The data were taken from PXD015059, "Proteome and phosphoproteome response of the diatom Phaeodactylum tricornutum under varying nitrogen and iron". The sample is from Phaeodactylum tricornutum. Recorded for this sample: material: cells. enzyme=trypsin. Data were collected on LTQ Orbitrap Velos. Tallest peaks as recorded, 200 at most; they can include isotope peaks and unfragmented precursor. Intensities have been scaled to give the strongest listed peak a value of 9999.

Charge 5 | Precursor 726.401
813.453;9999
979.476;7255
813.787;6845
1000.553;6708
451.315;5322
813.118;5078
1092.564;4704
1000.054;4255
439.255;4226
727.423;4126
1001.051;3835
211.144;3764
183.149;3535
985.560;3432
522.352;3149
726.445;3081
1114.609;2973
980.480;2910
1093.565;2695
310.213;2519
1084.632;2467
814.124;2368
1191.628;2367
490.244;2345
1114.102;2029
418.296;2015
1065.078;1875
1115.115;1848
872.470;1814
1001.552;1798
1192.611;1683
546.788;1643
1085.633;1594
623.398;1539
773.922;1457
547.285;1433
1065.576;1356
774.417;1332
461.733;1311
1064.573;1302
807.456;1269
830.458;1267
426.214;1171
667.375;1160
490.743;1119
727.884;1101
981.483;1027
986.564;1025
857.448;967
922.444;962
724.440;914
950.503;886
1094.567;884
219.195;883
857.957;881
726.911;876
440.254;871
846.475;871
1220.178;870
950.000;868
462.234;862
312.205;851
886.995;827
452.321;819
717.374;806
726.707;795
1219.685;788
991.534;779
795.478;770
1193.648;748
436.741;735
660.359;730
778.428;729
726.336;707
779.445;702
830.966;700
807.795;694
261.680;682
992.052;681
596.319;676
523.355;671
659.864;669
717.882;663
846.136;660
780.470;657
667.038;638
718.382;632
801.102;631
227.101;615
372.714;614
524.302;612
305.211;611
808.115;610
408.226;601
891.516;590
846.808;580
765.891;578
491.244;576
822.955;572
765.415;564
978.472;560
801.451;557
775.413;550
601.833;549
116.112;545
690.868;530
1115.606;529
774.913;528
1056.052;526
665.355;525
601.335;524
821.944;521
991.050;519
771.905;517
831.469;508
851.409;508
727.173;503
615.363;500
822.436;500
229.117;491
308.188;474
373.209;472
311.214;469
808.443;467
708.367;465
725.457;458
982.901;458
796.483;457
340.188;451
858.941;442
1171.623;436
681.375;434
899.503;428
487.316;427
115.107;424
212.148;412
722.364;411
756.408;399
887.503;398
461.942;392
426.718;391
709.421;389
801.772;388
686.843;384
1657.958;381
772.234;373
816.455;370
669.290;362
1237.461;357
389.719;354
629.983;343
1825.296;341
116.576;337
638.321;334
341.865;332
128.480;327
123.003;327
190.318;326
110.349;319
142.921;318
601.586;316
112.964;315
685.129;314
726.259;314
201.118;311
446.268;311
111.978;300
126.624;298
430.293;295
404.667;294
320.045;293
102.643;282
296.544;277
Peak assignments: 115.11 reporter ion, 116.11 reporter ion, 261.68 y2++, 305.21 tag ion, 310.21 internal-LVP, 311.21 internal-LVP iso1, 312.21 y3++, 418.30 b1+, 439.26 internal-PIVE, 440.25 internal-PIVE iso1, 446.27 y6-NH3++, 451.32 y1+, 452.32 y1+ iso1, 522.35 y2+, 523.36 y2+ iso1, 623.40 y3+, 659.86 y10++, 667.04 y16+++, 667.38 y16+++ iso1, 681.38 internal-PEILID, 708.37 y11-H2O++, 717.37 y11++, 717.88 y11++ iso1, 718.38 y11++ iso2, 724.44 y4+, 765.42 y12-NH3++, 773.92 y12++, 774.42 y12++ iso1, 774.91 y12++ iso2, 775.41 y12++ iso3, 795.48 y5+, 796.48 y5+ iso1, 813.12 y20+++, 813.45 y20+++ iso1, 813.79 y20+++ iso2, 814.12 y20+++ iso3, 821.94 y13-NH3++, 830.46 y13++, 830.97 y13++ iso1, 831.47 y13++ iso2, 846.14 y21+++, 846.48 y21+++ iso1, 846.81 y21+++ iso2, 887.00 y14++, 887.50 y14++ iso1, 922.44 b5+, 979.48 b6+, 980.48 b6+ iso1, 981.48 b6+ iso2, 991.05 y16-H2O++, 991.53 y16-NH3++, 1000.05 y16++, 1000.55 y16++ iso1, 1001.05 y16++ iso2, 1001.55 y16++ iso3, 1056.05 y17-NH3++, 1064.57 y17++, 1065.08 y17++ iso1, 1065.58 y17++ iso2, 1092.56 b7+, 1093.57 b7+ iso1, 1094.57 b7+ iso2, 1114.10 y18++, 1114.61 y18++ iso1, 1115.12 y18++ iso2, 1191.63 b8+
Proposed peptide: [+304.2054]-IC[+57.0215]QESGLVPIVEPEILIDGTHDLATTAK[+304.2054]
Reliability: 99%
Runners-up: -
Mods: an iTRAQ 8-plex tag on the N-terminus, carbamidomethylation on C2 and an iTRAQ 8-plex tag on K28; Chemical formula: C146[13C]14H267N39[15N]2O51S; Matched intensity: 59%; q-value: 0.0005; From protein: Fructose-bisphosphate aldolase (PTTT1_LOCUS32961, A0A8J9TRB0); Position in protein: 121-148; Organism: Phaeodactylum tricornutum; Precursor neutral mass: 3626.969 Da; Stretches of unproven order: C2-S5, P9-I10, P13-E14, G19-L23